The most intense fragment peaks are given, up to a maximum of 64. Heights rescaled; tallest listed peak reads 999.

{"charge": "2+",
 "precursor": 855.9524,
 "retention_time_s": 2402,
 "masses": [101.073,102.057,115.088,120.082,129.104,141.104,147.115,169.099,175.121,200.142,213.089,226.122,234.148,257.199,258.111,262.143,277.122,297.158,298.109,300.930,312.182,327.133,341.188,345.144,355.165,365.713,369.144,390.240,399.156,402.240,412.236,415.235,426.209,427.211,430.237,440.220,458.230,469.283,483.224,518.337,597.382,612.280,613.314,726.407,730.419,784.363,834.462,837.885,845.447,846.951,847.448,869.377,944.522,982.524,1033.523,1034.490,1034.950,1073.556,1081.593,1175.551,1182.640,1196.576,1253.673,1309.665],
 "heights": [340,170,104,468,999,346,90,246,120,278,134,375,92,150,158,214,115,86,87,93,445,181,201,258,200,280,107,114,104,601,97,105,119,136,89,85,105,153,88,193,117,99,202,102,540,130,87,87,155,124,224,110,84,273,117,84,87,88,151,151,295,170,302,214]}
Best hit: ETNIATVQQISVDHR
How sure: very strong
PTMs: none | Elemental formula: C71H119N23O26 | Calculated mass: 1709.8697 Da | Precursor mass error: +12.0 ppm | Backbone bonds with an ion: 10 of 14 | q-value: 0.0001 | Neutral mass: 1709.890 Da
Assigned peaks: 101.073 -> immonium Q | 102.057 -> a1 | 175.121 -> y1 | 213.089 -> b2-H2O | 312.182 -> y2 | 327.133 -> b3-H2O | 345.144 -> b3 | 427.211 -> y3 | 430.237 -> a4 | 440.220 -> b4-H2O | 458.230 -> b4 | 469.283 -> int. VQQI | 613.314 -> y5 | 726.407 -> y6 | 846.951 -> precursor-H2O++ | 847.448 -> precursor-NH3++ | 982.524 -> y8 | 1081.593 -> y9 | 1182.640 -> y10 | 1253.673 -> y11

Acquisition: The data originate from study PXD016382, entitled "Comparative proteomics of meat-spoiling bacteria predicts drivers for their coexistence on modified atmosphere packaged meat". Sample conditions: material: bacterial cells; medium: meat simulation medium; time: exponential growth phase. Proteolysis: trypsin. Fragmentation by HCD; spectra measured on Q Exactive HF-X.